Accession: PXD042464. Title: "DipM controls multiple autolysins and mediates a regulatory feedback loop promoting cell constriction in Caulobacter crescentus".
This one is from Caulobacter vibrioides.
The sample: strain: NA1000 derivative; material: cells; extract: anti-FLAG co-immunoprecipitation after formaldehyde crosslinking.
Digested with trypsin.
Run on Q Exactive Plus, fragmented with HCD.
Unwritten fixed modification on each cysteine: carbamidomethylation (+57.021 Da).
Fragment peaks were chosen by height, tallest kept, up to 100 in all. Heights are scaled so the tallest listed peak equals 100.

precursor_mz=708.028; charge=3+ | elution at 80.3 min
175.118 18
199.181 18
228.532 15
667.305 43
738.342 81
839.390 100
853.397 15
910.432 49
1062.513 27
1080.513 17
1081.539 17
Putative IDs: {"LLGEWAAGLMGLATAEEYAR": "strong, 90%"}
PTMs: none | Cleavages seen: 5 of 19 | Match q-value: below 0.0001 | From protein: DUF1476 domain-containing protein (CCNA_02575, A0A0H3CAW0) | Position in protein: 32-51 | Taxon: Caulobacter vibrioides | Neutral mass: 2121.062 Da | Order not fixed by the main ion series: L1-L12, E16-A19
Assignments: 175.118 y1; 199.181 a2; 667.305 y5; 738.342 y6; 839.390 y7; 910.432 y8; 1062.513 y10-H2O; 1081.539 b11-H2O